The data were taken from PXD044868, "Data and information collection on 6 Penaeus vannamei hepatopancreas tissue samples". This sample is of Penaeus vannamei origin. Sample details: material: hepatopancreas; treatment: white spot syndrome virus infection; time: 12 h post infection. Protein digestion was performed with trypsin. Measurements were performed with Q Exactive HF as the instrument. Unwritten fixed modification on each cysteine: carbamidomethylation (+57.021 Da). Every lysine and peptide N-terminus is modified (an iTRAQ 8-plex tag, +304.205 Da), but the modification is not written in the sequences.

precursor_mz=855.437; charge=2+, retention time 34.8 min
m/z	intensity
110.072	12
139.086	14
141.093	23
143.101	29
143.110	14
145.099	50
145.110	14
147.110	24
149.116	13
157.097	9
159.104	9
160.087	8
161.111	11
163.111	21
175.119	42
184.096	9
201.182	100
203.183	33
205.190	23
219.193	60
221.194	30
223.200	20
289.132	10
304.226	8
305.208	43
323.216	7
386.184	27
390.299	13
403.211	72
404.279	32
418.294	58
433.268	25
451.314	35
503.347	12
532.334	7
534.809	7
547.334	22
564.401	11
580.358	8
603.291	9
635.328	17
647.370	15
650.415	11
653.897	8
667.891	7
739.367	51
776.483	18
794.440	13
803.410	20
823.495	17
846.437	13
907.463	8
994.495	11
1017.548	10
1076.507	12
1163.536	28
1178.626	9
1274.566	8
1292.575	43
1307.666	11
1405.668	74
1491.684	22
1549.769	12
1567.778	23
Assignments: 175.12 is y1+, 403.21 is y3+, 603.29 is y5+, 803.41 is y7+, 1076.51 is y10+, 1163.54 is y11+, 1292.58 is y12+, 418.29 is b1+, 547.33 is b2+, 907.46 is b6+, 994.50 is b7+, 1178.63 is b9+, 1307.67 is b10+, 289.13 is y2-NH3+, 386.18 is y3-NH3+, 1274.57 is y12-H2O+, 390.30 is a1+, 846.44 is p-H2O++
Proposed peptides:
1) LESGSESIAEPMR [99%]
Formula: C64[13C]7H120N19[15N]O26S
Calculated mass: 1708.8609 Da
Bond coverage: 9 of 12
Observed mass: 1708.859 Da
Order not shown by the fragments: G4-E6, P11-M12